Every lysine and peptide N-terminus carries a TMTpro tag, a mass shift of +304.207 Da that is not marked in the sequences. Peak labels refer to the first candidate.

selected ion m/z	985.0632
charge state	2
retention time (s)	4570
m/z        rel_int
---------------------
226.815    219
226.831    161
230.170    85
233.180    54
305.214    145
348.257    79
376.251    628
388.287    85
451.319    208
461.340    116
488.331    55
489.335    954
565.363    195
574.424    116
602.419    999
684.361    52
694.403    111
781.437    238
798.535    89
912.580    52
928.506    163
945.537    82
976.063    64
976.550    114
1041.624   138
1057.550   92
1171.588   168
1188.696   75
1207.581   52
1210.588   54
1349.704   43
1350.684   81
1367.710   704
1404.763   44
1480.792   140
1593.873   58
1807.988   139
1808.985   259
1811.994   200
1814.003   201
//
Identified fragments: cleaved tag = 305.21, a1 = 348.26, b1 = 376.25, y1 = 451.32, a2 = 461.34, b2 = 489.34, y2 = 565.36, a3 = 574.42, b3 = 602.42, y9^2 = 684.36, y3 = 694.40, y4 = 781.44, b5 = 798.54, b6 = 912.58, y5 = 928.51, precursor-H2O^2 = 976.06, precursor-NH3^2 = 976.55, b7 = 1041.62, y6 = 1057.55, y7 = 1171.59, b8 = 1188.70, y9-H2O = 1349.70, y9-NH3 = 1350.68, y9 = 1367.71, b10 = 1404.76, y10 = 1480.79, y11 = 1593.87
Candidate: AILPVNEFSENK
Reliability: firm
Other contenders: none
Chemical formula: C77[13C]14H147N17[15N]4O26
Calculated monoisotopic mass: 1968.1177 Da
Error: -3.0 ppm
From protein: DNA gyrase subunit A (gyrA, Q6MRR7)
Taxon: Bdellovibrio bacteriovorus
Observed mass: 1968.112 Da
Stretches of unproven order: P4-V5

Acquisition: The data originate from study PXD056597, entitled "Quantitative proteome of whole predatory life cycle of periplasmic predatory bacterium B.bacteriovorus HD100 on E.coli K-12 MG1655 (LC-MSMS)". The sample was prepared from Bdellovibrio bacteriovorus HD100. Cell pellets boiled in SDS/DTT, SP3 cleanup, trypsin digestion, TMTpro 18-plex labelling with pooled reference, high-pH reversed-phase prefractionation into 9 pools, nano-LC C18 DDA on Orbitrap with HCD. The protease here was trypsin. The mass spectrometer used for acquisition was Orbitrap Fusion Lumos.